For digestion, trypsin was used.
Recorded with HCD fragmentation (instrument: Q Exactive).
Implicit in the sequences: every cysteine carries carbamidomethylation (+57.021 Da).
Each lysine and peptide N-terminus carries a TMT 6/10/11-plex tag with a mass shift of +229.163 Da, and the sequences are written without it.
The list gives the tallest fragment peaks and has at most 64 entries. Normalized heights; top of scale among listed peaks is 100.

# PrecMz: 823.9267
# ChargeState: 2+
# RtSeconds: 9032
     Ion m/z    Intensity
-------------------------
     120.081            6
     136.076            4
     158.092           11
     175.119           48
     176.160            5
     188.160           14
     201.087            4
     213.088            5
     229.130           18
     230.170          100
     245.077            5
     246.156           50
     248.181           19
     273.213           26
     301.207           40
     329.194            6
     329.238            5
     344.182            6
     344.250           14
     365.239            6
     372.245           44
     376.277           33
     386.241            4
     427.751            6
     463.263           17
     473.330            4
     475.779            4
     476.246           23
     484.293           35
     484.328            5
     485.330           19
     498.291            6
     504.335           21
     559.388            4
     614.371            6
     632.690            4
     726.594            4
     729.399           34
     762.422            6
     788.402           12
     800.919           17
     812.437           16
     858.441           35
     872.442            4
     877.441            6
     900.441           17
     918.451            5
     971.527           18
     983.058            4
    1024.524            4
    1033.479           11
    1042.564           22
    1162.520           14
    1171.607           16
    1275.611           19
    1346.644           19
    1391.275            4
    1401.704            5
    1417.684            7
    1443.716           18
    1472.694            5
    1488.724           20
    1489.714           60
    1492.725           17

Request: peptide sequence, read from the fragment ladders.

Precursor m/z 823.9267, charge 2+, neutral mass 1645.839 Da.

Beginning at water plus a proton (19.018), read the y ions from the C-terminus:
y1 175.119: +156.101 = R
y2 246.156: +71.037 = A
y4 476.246: +230.090 = possibly E + T, or M + V
y(n) 918.451: +442.205 = a gap, not read here
y(n) 1033.479: +115.028 = D
y(n) 1162.520: +129.041 = E
y(n) 1275.611: +113.091 = L/I
y(n) 1346.644: +71.033 = A
Gap from the last y ion to MH+: 300.20 = A with the terminal +229.16

b ladder from the N-terminus, baseline proton = 1.007:
b1 301.207: +300.200 = A with the terminal +229.16
b2 372.245: +71.038 = A
b3 485.330: +113.085 = L/I
b4 614.371: +129.041 = E
b5 729.399: +115.028 = D
b6 858.441: +129.042 = a gap consistent with E
b7 971.527: +113.086 = L/I
b8 1042.564: +71.037 = A
b9 1171.607: +129.043 = E
b11 1401.704: +230.097 = possibly E + T, or M + V
Final b -> MH+ less water: 227.13 = possibly A + R, or L/I + N, or Q + V

Together the steps give AALED(129.042 Da)LAE(230.097 Da)AR, with each open stretch written as its mass. Mass does not tell L from I, so L stands for either.

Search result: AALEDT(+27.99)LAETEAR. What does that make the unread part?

129.042 = T(+27.99) (calculated 129.043)
230.097 = TE (calculated 230.090)
The whole peptide comes to 1645.836 Da, against 1645.839 measured.

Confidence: 90%
Interpreted peaks:
y1-NH3 158.09
y1 175.12
int(AE) 201.09
y2-NH3 229.13
cleaved tag 230.17
int(ED) 245.08
y2 246.16
a1 273.21
b1 301.21
a2 344.25
b2 372.25
y4 476.25
b3 485.33
b4 614.37
b5 729.40
b6 858.44
y8-H2O 900.44
y8 918.45
b7 971.53
y9 1033.48
b8 1042.56
y10 1162.52
b9 1171.61
y11 1275.61
y12 1346.64
b11 1401.70